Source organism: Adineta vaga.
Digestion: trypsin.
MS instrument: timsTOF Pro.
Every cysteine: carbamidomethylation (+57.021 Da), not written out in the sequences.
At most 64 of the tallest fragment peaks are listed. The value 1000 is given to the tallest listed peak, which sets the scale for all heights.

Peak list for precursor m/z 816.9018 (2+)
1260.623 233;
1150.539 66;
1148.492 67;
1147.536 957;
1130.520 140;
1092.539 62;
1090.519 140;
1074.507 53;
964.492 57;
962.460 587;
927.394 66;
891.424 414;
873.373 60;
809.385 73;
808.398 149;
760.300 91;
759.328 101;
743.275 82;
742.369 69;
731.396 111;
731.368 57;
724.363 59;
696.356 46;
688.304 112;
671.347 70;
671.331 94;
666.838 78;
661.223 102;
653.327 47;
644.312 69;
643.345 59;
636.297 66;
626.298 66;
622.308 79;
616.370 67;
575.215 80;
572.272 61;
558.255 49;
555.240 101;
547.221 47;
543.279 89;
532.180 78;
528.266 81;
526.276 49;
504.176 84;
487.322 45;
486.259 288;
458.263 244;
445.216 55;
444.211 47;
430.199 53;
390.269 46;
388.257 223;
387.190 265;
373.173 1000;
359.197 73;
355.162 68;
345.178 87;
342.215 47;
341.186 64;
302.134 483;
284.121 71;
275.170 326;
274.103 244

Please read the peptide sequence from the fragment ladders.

For precursor m/z 816.9018 and charge 2+: neutral mass 1631.789 Da.

With water plus a proton (19.018) as the starting point, the y ladder from the C-terminus reads:
y(n) 275.170: +256.152 = a gap, perhaps K + Q
y(n) 388.257: +113.087 = L/I
y(n) 487.322: +99.065 = V
y(n) 616.370: +129.048 = E
y(n) 731.396: +115.026 = D
y(n) 891.424: +160.028 = C(+57.02)
y(n) 962.460: +71.036 = A
y(n) 1090.519: +128.059 = Q
y(n) 1147.536: +57.017 = G
y(n) 1260.623: +113.087 = L/I
What is left from the last y ion to MH+: 372.17 = possibly W + W

b series, read from the N-terminus, beginning at a proton (1.007):
b(n) 302.134: +301.127 = a gap that this step does not resolve
b(n) 373.173: +71.039 = A
b(n) 486.259: +113.086 = L/I
b(n) 543.279: +57.020 = G
b(n) 671.331: +128.052 = Q
b(n) 742.369: +71.038 = A

That gives [301.127 Da]ALGQACDEVL[256.152 Da]; these steps do not settle the rest. Leu and Ile weigh the same, so both are written L.

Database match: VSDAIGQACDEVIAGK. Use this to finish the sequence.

301.127 = VSD (calculated 301.127)
256.152 = AGK (calculated 256.154)
The peptide's calculated mass is 1631.782 Da.

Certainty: confident, 99%
Interpreted peaks:
- 373.173: b4
- 1147.536: y11
- 962.460: y9
- 302.134: b3
- 891.424: y8
- 275.170: y3
- 486.259: b5
- 387.190: int. SDAI
- 458.263: a5
- 274.103: int. SDA
- 1260.623: y12
- 388.257: y4
- 808.398: p-NH3(2+)
- 1090.519: y10
- 1130.520: y11-NH3
- 731.396: y7
- 671.331: b7
- 543.279: b6
- 345.178: a4
- 504.176: int. CDEV
- 622.308: y12-NH3(2+)
- 284.121: b3-H2O
- 742.369: b8
- 355.162: b4-H2O
- 616.370: y6
- 724.363: b8-H2O
- 643.345: a7
- 653.327: b7-H2O
- 487.322: y5